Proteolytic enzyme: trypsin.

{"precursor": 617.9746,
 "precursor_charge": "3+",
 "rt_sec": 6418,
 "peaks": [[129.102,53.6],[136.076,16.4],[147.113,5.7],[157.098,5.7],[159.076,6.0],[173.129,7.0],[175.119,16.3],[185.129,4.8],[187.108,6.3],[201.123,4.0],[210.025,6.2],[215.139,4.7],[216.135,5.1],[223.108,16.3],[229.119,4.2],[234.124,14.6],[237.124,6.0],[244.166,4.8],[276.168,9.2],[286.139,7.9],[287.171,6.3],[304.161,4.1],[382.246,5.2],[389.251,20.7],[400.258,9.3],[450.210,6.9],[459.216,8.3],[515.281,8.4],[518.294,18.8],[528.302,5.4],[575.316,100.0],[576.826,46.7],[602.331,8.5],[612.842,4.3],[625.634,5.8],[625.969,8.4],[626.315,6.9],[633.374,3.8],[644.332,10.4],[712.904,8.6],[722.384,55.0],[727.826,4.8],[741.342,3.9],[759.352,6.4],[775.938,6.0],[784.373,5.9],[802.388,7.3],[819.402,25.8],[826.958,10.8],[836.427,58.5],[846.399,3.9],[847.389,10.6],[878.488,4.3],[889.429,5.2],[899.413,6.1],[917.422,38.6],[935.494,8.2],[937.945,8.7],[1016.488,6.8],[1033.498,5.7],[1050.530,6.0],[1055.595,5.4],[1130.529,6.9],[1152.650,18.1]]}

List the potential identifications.
ASKIDEGTDVNFGELTR
Reliability: 99%

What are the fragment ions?
159.08 is b2, 175.12 is y1, 201.12 is internal ID-CO, 215.14 is internal LT, 216.14 is internal SK, 229.12 is internal ID, 276.17 is y2, 287.17 is b3, 382.25 is b4-H2O, 389.25 is y3, 400.26 is b4, 450.21 is b9-H2O²⁺, 459.22 is b9²⁺, 515.28 is b5, 518.29 is y4, 575.32 is y5, 626.32 is b6-H2O, 644.33 is b6, 722.38 is y6, 802.39 is b8, 819.40 is y7-NH3, 836.43 is y7, 889.43 is a9, 899.41 is b9-H2O, 917.42 is b9, 935.49 is y8, 1016.49 is b10, 1033.50 is y9-NH3, 1050.53 is y9, 1130.53 is b11

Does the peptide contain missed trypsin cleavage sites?
The count is 1, after K3.